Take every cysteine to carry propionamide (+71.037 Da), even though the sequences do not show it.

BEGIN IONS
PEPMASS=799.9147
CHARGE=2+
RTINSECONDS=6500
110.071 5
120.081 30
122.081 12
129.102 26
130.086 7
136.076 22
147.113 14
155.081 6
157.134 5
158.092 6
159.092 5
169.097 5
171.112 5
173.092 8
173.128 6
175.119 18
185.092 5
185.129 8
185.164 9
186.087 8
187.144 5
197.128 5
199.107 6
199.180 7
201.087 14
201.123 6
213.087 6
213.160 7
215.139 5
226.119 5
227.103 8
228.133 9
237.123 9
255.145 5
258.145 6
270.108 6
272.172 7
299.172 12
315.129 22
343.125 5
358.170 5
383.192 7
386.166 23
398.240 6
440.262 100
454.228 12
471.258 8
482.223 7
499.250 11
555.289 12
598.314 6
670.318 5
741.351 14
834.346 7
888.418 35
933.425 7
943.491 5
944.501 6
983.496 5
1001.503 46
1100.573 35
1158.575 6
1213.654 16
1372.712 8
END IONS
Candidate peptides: {"AENALVLFADDPAPR": "99%"}
Elemental formula: C71H111N19O23
Precursor mass error: +3.0 ppm
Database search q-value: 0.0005
Observed mass: 1597.815 Da
Residues the ladder does not order: A1-E2, P12-A13
Peaks accounted for:
440.262,y4
1001.503,y9
888.418,y8
1100.573,y10
120.081,immonium F
386.166,b4
315.129,b3
175.119,y1
1213.654,y11
741.351,y7
201.087,b2
299.172,internal-NAL
555.289,y5
499.250,b5
185.164,internal-LV-CO
185.129,internal-AL
186.087,internal-NA
471.258,a5
173.092,a2
482.223,b5-NH3
272.172,y2
213.160,internal-LV
598.314,b6
158.092,y1-NH3
213.087,internal-DP
398.240,internal-NALV
358.170,a4
255.145,y2-NH3
169.097,internal-PA
670.318,y6
157.134,internal-AL-CO
983.496,y9-H2O
185.092,internal-DP-CO

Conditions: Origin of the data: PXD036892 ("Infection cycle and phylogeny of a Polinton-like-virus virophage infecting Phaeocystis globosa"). Sample details: method: Q Exactive HF. Digest: trypsin. Fragmentation: HCD.